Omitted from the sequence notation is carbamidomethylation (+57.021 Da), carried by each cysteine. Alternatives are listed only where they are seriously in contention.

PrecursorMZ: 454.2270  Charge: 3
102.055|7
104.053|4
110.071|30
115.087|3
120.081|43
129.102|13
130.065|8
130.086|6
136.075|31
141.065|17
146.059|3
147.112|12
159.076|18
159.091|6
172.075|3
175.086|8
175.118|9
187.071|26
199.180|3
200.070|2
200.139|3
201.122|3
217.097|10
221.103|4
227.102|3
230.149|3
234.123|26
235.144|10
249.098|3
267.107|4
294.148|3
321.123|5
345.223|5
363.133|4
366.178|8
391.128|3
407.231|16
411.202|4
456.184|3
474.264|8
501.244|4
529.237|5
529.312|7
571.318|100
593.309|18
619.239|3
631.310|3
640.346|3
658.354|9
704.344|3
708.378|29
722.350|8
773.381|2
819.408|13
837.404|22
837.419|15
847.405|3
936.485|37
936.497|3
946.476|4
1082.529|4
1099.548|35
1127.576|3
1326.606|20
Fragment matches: [(175.118, "y1"), (345.223, "y3"), (474.264, "y4"), (571.318, "y5"), (708.378, "y6"), (837.419, "y7"), (936.485, "y8"), (1099.548, "y9"), (819.408, "y7-H2O"), (1082.529, "y9-NH3"), (234.123, "a2"), (227.102, "int PE"), (249.098, "int EH-H2O"), (267.107, "int EH"), (366.178, "int VEH"), (529.237, "int YVEH"), (102.055, "imm(E)"), (110.071, "imm(H)"), (120.081, "imm(F)"), (136.075, "imm(Y)")]
Match: NFYVEHPEVAR
Conf.: 0.99
Mods: none; Elemental formula: C62H89N17O18; Theoretical neutral mass: 1359.6571 Da; Mass error: +1.5 ppm; Bonds covered: 8 of 10; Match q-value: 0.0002; Protein match: Probable ATP-dependent RNA helicase DDX17 (DDX17, Q92841); Species: Homo sapiens; Observed mass: 1359.659 Da; Residues whose order the peaks leave open: N1-F2, V9-A10

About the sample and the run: The sample analysed here came from Homo sapiens. Digested with trypsin. These spectra were measured on Q Exactive. Charge deconvolution was applied to those fragments whose charge was readable.